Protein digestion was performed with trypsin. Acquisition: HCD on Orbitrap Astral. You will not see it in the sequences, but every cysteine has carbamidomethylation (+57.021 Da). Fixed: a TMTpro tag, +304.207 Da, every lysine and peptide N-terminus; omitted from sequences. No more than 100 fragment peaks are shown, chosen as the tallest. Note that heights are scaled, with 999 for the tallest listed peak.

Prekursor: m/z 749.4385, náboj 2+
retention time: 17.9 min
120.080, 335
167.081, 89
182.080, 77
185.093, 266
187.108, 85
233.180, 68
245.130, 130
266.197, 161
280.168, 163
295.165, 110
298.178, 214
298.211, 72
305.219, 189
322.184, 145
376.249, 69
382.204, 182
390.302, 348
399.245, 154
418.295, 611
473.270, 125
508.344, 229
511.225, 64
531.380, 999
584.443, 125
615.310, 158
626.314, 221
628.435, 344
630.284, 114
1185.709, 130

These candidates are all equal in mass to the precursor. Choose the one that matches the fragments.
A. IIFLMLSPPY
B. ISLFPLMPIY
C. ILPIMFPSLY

Answer: C

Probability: 99%
Peak annotations: immonium F at 120.080 | int. PS-H2O at 167.081 | y1 at 182.080 | int. PS at 185.093 | int. IM at 245.130 | y2 at 295.165 | y3 at 382.204 | a1 at 390.302 | b1 at 418.295 | b2 at 531.380 | y5 at 626.314 | b3 at 628.435 | b8-H2O at 1185.709